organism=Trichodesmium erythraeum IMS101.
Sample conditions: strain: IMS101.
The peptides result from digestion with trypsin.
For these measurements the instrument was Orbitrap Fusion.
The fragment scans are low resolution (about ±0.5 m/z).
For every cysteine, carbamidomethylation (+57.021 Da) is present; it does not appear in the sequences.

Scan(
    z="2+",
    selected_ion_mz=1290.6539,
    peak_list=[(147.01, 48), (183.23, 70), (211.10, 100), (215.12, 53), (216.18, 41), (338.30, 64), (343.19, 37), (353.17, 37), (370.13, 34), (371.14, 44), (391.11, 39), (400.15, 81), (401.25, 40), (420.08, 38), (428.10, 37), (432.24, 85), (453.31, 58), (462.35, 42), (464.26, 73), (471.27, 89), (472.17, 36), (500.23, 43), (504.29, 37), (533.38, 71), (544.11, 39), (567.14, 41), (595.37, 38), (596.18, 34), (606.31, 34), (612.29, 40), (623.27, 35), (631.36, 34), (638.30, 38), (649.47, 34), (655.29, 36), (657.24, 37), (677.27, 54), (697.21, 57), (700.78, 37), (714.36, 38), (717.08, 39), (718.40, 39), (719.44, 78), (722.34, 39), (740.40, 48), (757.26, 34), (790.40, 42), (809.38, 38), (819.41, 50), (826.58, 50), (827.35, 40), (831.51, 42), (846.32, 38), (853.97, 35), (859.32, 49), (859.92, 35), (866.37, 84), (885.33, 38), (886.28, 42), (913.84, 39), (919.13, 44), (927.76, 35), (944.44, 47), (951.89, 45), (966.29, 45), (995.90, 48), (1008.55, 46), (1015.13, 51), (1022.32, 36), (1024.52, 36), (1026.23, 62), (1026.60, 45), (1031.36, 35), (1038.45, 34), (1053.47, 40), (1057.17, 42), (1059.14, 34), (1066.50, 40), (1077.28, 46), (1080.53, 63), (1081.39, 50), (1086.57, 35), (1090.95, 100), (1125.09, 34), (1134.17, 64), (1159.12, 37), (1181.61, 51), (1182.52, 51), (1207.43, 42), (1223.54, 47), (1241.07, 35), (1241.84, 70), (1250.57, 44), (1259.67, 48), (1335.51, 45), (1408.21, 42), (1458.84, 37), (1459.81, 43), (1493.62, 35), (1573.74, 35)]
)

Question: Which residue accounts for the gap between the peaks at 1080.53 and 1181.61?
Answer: For a gap of 101.08, the match is threonine (T), with residue mass 101.05.

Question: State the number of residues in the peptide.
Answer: It contains 24 residues.

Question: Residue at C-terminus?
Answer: It is lysine (K).

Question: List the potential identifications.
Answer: EIGTPIIM(+15.99)HDYLTGGFTANTTLAK
Assignment confidence: confident, 99%

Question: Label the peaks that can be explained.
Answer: 432.24 -> y4 | 533.38 -> y5 | 1080.53 -> y11 | 215.12 -> a2 | 1181.61 -> y12 | 819.41 -> y8 | 1081.39 -> y11 13C | 147.01 -> y1 | 1008.55 -> b9 | 718.40 -> y7

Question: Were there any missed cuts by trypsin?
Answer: Zero missed sites.

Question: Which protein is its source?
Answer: Ribulose bisphosphate carboxylase large chain (cbbL, Q10WH6), residues 260 to 283; the same sequence is also encoded elsewhere (other genes: 1).

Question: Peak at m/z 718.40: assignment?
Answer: m/z 718.40 is due to y7, that is, the last 7 residues (ANTTLAK), charge 1+.